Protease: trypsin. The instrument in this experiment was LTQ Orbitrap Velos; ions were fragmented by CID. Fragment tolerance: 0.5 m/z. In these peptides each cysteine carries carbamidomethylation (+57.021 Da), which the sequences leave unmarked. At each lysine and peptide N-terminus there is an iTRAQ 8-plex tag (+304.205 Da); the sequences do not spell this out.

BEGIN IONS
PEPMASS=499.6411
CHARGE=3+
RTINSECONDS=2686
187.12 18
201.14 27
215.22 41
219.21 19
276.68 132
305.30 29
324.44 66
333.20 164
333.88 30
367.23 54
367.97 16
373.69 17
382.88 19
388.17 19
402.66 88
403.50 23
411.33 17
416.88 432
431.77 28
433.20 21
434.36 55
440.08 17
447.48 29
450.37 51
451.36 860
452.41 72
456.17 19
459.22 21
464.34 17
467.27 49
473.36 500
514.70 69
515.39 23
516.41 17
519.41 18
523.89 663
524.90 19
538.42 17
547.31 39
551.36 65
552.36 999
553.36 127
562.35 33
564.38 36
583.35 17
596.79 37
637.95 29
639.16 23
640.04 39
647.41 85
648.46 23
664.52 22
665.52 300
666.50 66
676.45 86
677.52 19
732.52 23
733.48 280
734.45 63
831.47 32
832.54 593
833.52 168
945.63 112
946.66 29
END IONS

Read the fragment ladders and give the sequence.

The precursor ion at m/z 499.6411 carries charge 3+, so its neutral mass is 1495.901 Da.

Start at 19.018 (water plus a proton) and follow the y series from the C-terminus:
y1 451.36: +432.34 = K(+304.21)
y2 552.36: +101.00 = T
y3 665.52: +113.16 = L/I
Final y -> MH+: 831.39 = a gap that this step does not resolve

With a proton (1.007) as the starting point, the b ladder from the N-terminus reads:
b2 547.31: +546.30 = perhaps E + L/I, or N + Q, after taking off the terminal +304.21 (order unknown)
b3 676.45: +129.14 = E
b4 733.48: +57.03 = G
b5 832.54: +99.06 = V
b6 945.63: +113.09 = L/I
Mass difference, last b ion to MH+ minus H2O: 533.27 = perhaps K(+304.21) + T (order unknown)

Combined: <546.30>EGVLTK. These steps give only the mass of each gap. Each L may be isoleucine.

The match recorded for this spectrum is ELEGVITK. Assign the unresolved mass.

The gap of 546.30 is [iTRAQ8plex]-EL, calculated 546.332.
Calculated mass 1495.907 Da; observed 1495.901 Da.

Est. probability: 0.99
Ions assigned: y2²⁺ = 276.68 | y3²⁺ = 333.20 | b4²⁺ = 367.23 | y5-H2O²⁺ or y5-NH3²⁺ = 402.66 | b5²⁺ = 416.88 | y1 = 451.36 | y1 M+1 = 452.41 | b6²⁺ = 473.36 | b7²⁺ = 523.89 | b2 = 547.31 | y2 = 552.36 | y2 M+1 = 553.36 | y3-H2O = 647.41 | y3 = 665.52 | y3 M+1 = 666.50 | b3 = 676.45 | b3 M+1 = 677.52 | b4 = 733.48 | b4 M+1 = 734.45 | b5 = 832.54 | b5 M+1 = 833.52 | b6 = 945.63 | b6 M+1 = 946.66